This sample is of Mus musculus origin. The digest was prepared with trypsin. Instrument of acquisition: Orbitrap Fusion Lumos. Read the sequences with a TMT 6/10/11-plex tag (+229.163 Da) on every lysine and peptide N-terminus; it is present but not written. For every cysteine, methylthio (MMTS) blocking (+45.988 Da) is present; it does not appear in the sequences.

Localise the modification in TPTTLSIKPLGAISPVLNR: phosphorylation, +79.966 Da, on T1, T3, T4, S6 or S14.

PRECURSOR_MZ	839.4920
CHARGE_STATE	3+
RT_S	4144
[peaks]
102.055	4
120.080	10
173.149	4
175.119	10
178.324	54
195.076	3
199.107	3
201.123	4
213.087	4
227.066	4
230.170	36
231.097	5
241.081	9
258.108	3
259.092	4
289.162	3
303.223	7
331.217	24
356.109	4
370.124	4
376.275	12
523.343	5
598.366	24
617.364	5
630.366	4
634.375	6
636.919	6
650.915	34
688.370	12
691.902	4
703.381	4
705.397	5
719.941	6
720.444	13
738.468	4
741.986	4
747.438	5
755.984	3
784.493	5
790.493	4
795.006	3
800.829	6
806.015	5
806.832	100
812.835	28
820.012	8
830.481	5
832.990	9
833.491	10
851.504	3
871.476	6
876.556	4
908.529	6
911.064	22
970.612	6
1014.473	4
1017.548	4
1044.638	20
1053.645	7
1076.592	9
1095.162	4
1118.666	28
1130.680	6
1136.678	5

The modification resides on S14; written in full, TPTTLSIKPLGAIS[Phospho]PVLNR. Supporting ion data: b8^2 at 650.915, b11^2 at 784.493 and b12^2 at 820.012. Fit: S14, not S6. The ions b8^2 at 650.915, b11^2 at 784.493 and b12^2 at 820.012 fit S14 and not T4. The observation of b8^2 at 650.915, b11^2 at 784.493 and b12^2 at 820.012 is consistent with S14 and inconsistent with T3.

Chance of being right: 0.99
Peak assignments:
  175.119 y1
  199.107 internal-PT
  201.123 internal-LS
  230.170 cleaved tag
  289.162 y2
  303.223 a1
  331.217 b1
  598.366 y5
  630.366 b4
  650.915 b8^2
  738.468 y12-98^2
  755.984 b10^2
  784.493 b11^2
  795.006 y13-98^2
  806.832 p-98^3
  820.012 b12^2
  830.481 b6
  833.491 p-18^3
  851.504 y8-98
  876.556 b13^2
  908.529 y9-98
  911.064 b14-98^2
  1044.638 y18-98^2
  1118.666 y11-98